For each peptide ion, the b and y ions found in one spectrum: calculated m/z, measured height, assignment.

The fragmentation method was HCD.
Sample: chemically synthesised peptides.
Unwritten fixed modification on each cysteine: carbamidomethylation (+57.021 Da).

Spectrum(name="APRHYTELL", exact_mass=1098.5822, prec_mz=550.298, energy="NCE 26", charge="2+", peaks=[(132.102,5,"y1"),(245.186,14,"y2"),(313.164,1,"b5^2+"),(325.198,2,"b3"),(363.688,8,"b6^2+"),(374.229,2,"y3"),(428.209,92,"b7^2+"),(462.257,7,"b4"),(475.276,1,"y4"),(484.751,100,"b8^2+"),(514.780,4,"y8^2+"),(625.320,8,"b5"),(726.368,8,"b6"),(855.411,29,"b7"),(968.495,7,"b8")])

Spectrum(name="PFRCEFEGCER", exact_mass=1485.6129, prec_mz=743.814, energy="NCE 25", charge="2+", peaks=[(175.119,69,"y1"),(245.128,7,"b2"),(401.230,25,"b3"),(521.214,100,"y4"),(561.260,5,"b4"),(621.753,18,"y9^2+"),(650.256,9,"y5"),(656.758,7,"b10^2+"),(690.303,37,"b5"),(695.287,15,"y10^2+"),(797.325,47,"y6"),(837.371,10,"b6"),(926.367,11,"y7"),(966.414,74,"b7"),(1023.435,8,"b8"),(1086.398,40,"y8"),(1183.466,12,"b9"),(1312.509,51,"b10")])

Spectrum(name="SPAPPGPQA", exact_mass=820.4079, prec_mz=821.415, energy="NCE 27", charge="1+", peaks=[(315.166,3,"y3"),(353.182,4,"b4"),(469.241,10,"y5"),(507.256,5,"b6"),(566.293,100,"y6"),(637.330,11,"y7"),(732.367,2,"b8")])

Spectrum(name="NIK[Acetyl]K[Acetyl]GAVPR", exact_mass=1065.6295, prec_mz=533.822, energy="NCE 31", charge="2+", peaks=[(175.119,4,"y1"),(228.134,13,"b2"),(272.172,44,"y2"),(335.206,2,"y6^2+"),(371.240,9,"y3"),(398.240,29,"b3"),(420.259,37,"y7^2+"),(442.277,6,"y4"),(476.801,6,"y8^2+"),(499.299,72,"y5"),(568.345,5,"b4"),(625.367,2,"b5"),(669.404,75,"y6"),(696.404,3,"b6"),(795.472,2,"b7"),(839.510,100,"y7")])

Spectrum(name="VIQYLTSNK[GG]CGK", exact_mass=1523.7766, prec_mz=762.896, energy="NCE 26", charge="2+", peaks=[(147.113,3,"y1"),(204.134,7,"y2"),(213.160,22,"b2"),(341.218,57,"b3"),(364.165,12,"y3"),(454.716,3,"y7^2+"),(504.282,33,"b4"),(511.258,2,"y8^2+"),(592.790,5,"y9^2+"),(606.303,9,"y4"),(617.366,19,"b5"),(656.819,56,"y10^2+"),(713.361,16,"y11^2+"),(718.413,7,"b6"),(720.346,17,"y5"),(807.378,44,"y6"),(908.425,100,"y7"),(1021.510,59,"y8"),(1161.626,5,"b9"),(1184.573,73,"y9"),(1312.631,24,"y10"),(1321.657,3,"b10")])

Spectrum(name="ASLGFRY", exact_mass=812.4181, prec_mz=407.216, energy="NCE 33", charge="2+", peaks=[(159.076,11,"b2"),(182.081,58,"y1"),(328.182,2,"y5^2+"),(338.182,3,"y2"),(476.250,9,"b5"),(485.251,11,"y3"),(542.272,100,"y4"),(655.356,39,"y5"),(742.388,16,"y6")])

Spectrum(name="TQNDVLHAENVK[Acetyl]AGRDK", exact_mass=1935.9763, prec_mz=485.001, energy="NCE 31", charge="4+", peaks=[(147.113,12,"y1"),(230.114,31,"b2"),(273.653,6,"y5^2+"),(358.706,13,"y6^2+"),(408.240,12,"y7^2+"),(422.890,21,"y11^3+"),(460.585,11,"y12^3+"),(465.262,3,"y8^2+"),(475.262,33,"y4"),(493.607,12,"y13^3+"),(531.950,4,"y14^3+"),(546.299,100,"y5"),(558.252,4,"b5"),(561.762,11,"b10^2+"),(565.302,29,"y10^2+"),(569.964,29,"y15^3+"),(633.831,66,"y11^2+"),(690.373,37,"y12^2+"),(716.405,48,"y6"),(739.907,15,"y13^2+"),(797.421,12,"y14^2+"),(815.473,3,"y7"),(1058.559,5,"y9"),(1129.596,4,"y10")])

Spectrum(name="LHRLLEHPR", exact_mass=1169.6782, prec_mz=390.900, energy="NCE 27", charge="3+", peaks=[(175.119,11,"y1"),(204.129,3,"b3^2+"),(205.119,7,"y3^2+"),(251.150,6,"b2"),(260.671,4,"b4^2+"),(272.172,29,"y2"),(317.213,7,"b5^2+"),(326.182,1,"y5^2+"),(381.735,7,"b6^2+"),(407.251,3,"b3"),(409.231,16,"y3"),(450.264,5,"b7^2+"),(460.775,27,"y7^2+"),(520.335,3,"b4"),(529.304,100,"y8^2+"),(538.273,14,"y4"),(633.419,3,"b5"),(651.357,4,"y5"),(762.462,12,"b6"),(764.441,4,"y6")])

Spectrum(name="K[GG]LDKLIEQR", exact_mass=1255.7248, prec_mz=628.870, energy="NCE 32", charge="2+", peaks=[(175.119,26,"y1"),(303.178,44,"y2"),(356.229,19,"b2"),(432.220,21,"y3"),(471.256,17,"b3"),(507.801,7,"y8^2+"),(545.304,25,"y4"),(658.388,31,"y5"),(712.435,10,"b5"),(786.483,30,"y6"),(825.519,10,"b6"),(901.510,100,"y7"),(954.562,16,"b7"),(1014.594,21,"y8")])

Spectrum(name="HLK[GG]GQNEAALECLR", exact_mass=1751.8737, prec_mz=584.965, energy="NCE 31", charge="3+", peaks=[(175.119,8,"y1"),(251.150,11,"b2"),(288.203,4,"y2"),(339.688,3,"b5^2+"),(345.684,6,"y5^2+"),(396.709,5,"b6^2+"),(448.234,21,"y3"),(461.230,18,"b7^2+"),(493.288,4,"b3"),(496.749,12,"b8^2+"),(532.268,8,"b9^2+"),(577.276,54,"y4"),(678.368,12,"b5"),(690.360,58,"y5"),(761.397,100,"y6"),(792.411,9,"b6"),(832.435,62,"y7"),(921.454,6,"b7"),(961.477,10,"y8"),(992.491,4,"b8"),(1063.528,4,"b9")])

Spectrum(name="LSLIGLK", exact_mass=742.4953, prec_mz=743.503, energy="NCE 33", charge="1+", peaks=[(147.113,26,"y1"),(201.123,15,"b2"),(260.197,21,"y2"),(314.207,29,"b3"),(317.218,100,"y3"),(427.292,4,"b4"),(430.302,60,"y4"),(484.313,31,"b5"),(543.386,20,"y5"),(597.397,7,"b6"),(630.419,16,"y6")])